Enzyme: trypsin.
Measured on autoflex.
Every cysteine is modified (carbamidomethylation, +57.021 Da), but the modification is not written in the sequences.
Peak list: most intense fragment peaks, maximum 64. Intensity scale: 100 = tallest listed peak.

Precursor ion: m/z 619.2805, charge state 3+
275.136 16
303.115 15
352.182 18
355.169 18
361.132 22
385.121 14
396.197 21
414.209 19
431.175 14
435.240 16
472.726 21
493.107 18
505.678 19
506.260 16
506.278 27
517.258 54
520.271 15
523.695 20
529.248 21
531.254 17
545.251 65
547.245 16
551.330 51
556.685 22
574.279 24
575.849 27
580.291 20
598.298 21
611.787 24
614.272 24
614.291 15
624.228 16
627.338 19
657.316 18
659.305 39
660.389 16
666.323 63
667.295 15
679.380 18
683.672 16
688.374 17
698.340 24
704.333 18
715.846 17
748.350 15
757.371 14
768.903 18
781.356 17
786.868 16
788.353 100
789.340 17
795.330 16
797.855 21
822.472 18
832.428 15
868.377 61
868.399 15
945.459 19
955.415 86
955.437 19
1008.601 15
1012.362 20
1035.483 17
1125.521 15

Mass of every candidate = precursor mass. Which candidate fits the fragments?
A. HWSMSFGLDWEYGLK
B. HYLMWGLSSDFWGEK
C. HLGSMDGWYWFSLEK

B - HYLMWGLSSDFWGEK. Per candidate, the matched b and y ions number 0 for A, 8 for B and 0 for C.

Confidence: confident
Marked peaks: y5 666.323; y6 781.356; y7 868.377; y8 955.415; y10 1125.521; b3 414.209; b4 545.251; b6 788.353; b3-H2O 396.197; b9-H2O^2 529.248; a4 517.258